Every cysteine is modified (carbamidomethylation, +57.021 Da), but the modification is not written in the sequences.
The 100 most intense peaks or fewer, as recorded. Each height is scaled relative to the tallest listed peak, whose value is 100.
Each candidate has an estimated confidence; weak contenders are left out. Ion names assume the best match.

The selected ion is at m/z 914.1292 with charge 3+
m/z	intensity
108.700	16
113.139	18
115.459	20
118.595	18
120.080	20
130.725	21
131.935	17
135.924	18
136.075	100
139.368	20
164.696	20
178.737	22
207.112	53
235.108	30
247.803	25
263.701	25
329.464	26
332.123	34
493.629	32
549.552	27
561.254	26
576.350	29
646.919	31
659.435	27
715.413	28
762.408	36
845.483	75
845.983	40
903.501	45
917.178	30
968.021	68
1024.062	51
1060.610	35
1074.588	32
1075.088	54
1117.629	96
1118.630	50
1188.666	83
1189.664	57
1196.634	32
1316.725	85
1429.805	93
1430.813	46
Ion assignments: 120.080 [imm F], 136.075 [imm Y], 207.112 [a2], 235.108 [b2], 332.123 [b3-18], 715.413 [y14^2], 762.408 [y7], 845.483 [y16^2], 845.983 [y16^2 iso1], 1024.062 [y19^2], 1060.610 [y10], 1074.588 [y20^2], 1075.088 [y20^2 iso1], 1117.629 [y11], 1118.630 [y11 iso1], 1188.666 [y12], 1189.664 [y12 iso1], 1316.725 [y13], 1429.805 [y14], 1430.813 [y14 iso1]
Interpretation: YADNETLEDFILQAGGLKQTASTVR
Conf.: 90%
Also possible: none
Explained intensity: 64%
Bonds covered: 10 of 24
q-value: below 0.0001
Neutral mass: 2739.366 Da
Order not fixed by the main ion series: Y1-A2, D3-E5, L7-D9, F10-I11, G16-K18, Q19-R25

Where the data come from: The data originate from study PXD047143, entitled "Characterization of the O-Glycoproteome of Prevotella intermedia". Sample species: Prevotella intermedia ATCC 25611 = DSM 20706. Prevotella intermedia was fractionated into membrane, soluble, detergent-extracted inner membrane and outer membrane vesicle samples to characterise its O-glycoproteome. Some membrane and vesicle samples were partially deglycosylated with trifluoromethanesulfonic acid. Proteins were separated by SDS-PAGE into 12 gel segments, digested and analysed by LC-MS/MS. Sample details: strain: ATCC 25611. Digest: trypsin. Instrument: Orbitrap Fusion Lumos.